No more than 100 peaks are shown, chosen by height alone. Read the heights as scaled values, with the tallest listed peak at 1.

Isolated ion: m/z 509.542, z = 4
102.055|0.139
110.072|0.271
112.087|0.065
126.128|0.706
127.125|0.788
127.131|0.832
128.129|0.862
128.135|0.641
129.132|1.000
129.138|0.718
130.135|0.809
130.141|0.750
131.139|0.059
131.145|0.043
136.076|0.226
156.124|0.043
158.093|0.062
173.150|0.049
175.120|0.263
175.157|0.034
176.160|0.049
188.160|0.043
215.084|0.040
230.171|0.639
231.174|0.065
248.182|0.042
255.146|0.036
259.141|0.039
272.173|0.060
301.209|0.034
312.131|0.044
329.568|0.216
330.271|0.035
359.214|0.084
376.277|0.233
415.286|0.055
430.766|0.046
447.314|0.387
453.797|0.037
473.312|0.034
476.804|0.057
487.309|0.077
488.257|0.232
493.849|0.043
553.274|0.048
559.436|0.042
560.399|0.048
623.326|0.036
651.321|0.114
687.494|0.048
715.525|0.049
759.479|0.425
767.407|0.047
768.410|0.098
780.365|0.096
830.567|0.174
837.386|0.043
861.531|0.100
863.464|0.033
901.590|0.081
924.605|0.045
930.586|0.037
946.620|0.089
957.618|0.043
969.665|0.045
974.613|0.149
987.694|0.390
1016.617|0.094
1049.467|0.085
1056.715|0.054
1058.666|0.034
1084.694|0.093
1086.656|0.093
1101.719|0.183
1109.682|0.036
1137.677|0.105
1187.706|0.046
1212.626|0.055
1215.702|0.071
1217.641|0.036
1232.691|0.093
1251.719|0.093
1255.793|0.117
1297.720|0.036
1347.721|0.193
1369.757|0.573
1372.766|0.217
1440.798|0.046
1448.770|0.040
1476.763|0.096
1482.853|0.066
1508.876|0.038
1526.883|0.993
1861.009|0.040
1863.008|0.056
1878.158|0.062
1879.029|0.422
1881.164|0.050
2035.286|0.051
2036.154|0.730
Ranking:
- [+229.1629]-EEYEGPN[+0.9840]K[+229.1629]K[+229.1629]PR | very strong
PTMs: a TMT 6/10/11-plex tag on the N-terminus, deamidation on N7, a TMT 6/10/11-plex tag on K8 and a TMT 6/10/11-plex tag on K9; Elemental formula: C82[13C]12H150N19[15N]3O27; Calculated mass: 2034.1354 Da; Intensity explained: 56%; Protein: Splicing factor, proline- and glutamine-rich (SFPQ, P23246); Protein positions: 696-706; Species: Homo sapiens
Fragment assignments: reporter ion at 129.132; reporter ion at 128.129; reporter ion at 127.131; reporter ion at 130.135; reporter ion at 127.125; reporter ion at 130.141; reporter ion at 129.138; reporter ion at 126.128; reporter ion at 128.135; cleaved tag at 230.171; y1 at 175.120; b2 at 488.257; imm(Y) at 136.076; y4^3 at 329.568; y5 at 1101.719; imm(E) at 102.055; y7 at 1255.793; b3 at 651.321; b4 at 780.365; y5-NH3 at 1084.694; b7 at 1049.467; b1 at 359.214; cleaved tag iso1 at 231.174; imm(R-NH3) at 112.087; y1-NH3 at 158.093; y2 at 272.173; reporter ion at 131.139; y4-NH3 at 969.665; b5 at 837.386; reporter ion at 131.145; y4^2 at 493.849; a3 at 623.326; y2-NH3 at 255.146

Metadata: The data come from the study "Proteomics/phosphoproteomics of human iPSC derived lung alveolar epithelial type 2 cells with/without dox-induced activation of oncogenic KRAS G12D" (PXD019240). Source species: Homo sapiens. Recorded for this sample: strain: iPSC line with NKX2-1 GFP and SFTPC tdTomato reporters; material: iPSC-derived alveolar epithelial type 2 cells; genotype: doxycycline-inducible KRAS G12D in AAVS1; extract: whole proteome; tmt mix: doxycycline vs vehicle. Digest: trypsin. MS instrument: Q Exactive HF-X. Charge deconvolution was applied to those fragments whose charge was readable.